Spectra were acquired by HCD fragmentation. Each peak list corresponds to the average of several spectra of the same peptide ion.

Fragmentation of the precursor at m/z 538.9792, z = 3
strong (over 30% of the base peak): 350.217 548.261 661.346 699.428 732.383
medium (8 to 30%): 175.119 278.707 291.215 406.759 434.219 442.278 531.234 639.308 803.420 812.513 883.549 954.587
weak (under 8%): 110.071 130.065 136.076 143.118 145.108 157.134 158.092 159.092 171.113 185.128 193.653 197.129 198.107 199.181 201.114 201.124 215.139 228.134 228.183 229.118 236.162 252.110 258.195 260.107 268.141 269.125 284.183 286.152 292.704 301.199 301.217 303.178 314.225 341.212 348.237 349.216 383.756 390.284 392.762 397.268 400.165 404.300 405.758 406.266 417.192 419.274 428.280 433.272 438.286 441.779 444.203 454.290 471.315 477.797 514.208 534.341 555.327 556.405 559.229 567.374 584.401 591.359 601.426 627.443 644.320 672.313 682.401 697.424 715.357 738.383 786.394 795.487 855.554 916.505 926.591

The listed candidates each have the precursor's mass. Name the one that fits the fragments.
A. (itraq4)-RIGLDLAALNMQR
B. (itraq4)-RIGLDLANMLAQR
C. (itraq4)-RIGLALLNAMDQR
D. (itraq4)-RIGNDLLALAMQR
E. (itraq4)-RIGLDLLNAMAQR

Answer: A

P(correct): 0.99
Marked peaks: y1 +R (175.119), y2 +Q (303.178), y3 +M (434.219), y4 +N (548.261), y5 +L (661.346), y6 +A (732.383), y7 +A (803.420), y8 +L (916.505), b3 +(itraq4)-RIG (471.315), b3^2 (236.162), b4 +L (584.401), b4^2 (292.704), b5 +D (699.428), b5^2 (350.217), b6 +L (812.513), b6^2 (406.759), b7 +A (883.549), b7^2 (442.278), b8 +A (954.587), b8^2 (477.797), b9^2 +L (534.341), b10^2 +N (591.359), y1-17 (158.092), y2-17 (286.152), y3-17 (417.192), y4-17 (531.234), y5-17 (644.320), y6-17 (715.357), y7-17 (786.394), b2-17 (397.268), b3-17 (454.290), b4-17 (567.374), b5-17 (682.401), b5-18^2 (341.212), b6-17 (795.487), b7-18^2 (433.272), a4 (556.405), a7 (855.554), a8 (926.591), IG-28 internal (143.118), LA-28 internal (157.134), IG internal (171.113), LA internal (185.128), LD-28 internal (201.124), LN internal (228.134), LD internal (229.118), MQ internal (260.107), cleaved tag (145.108)